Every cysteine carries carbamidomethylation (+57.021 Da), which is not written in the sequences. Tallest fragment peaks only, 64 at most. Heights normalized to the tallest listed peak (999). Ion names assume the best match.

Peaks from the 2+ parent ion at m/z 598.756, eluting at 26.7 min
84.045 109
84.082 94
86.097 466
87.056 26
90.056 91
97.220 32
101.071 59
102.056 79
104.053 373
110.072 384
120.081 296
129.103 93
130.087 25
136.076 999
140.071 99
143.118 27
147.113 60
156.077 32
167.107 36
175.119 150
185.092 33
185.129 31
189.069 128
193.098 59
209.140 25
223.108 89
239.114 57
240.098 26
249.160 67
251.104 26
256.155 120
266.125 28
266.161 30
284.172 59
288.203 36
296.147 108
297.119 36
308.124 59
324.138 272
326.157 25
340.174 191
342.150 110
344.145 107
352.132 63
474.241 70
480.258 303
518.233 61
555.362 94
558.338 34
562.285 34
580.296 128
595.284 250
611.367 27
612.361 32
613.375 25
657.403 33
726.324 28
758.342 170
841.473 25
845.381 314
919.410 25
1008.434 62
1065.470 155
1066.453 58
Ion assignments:
175.12	y1 +R
480.26	y4 +GFT
595.28	y5 +D
758.34	y6 +Y
845.38	y7 +S
1008.43	y8 +Y
1065.47	y9 +G
189.07	b2 +MG
352.13	b3 +Y
324.14	a3
223.11	internal YS-28
251.10	internal YS
308.12	internal GYS
104.05	M immonium
120.08	F immonium
136.08	Y immonium
Best match: MGYSYDGFTR
Confidence: confident
Modified residues: none
Calculated monoisotopic mass: 1195.4968 Da
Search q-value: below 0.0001
Organism: Myxococcus xanthus
Measured neutral mass: 1195.497 Da

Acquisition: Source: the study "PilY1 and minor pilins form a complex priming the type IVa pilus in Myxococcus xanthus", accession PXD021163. Material from Myxococcus xanthus DK 1622 was analysed. Experimental condition: strain: DK1622 derivative. Cleaved with trypsin. Measured on Q Exactive.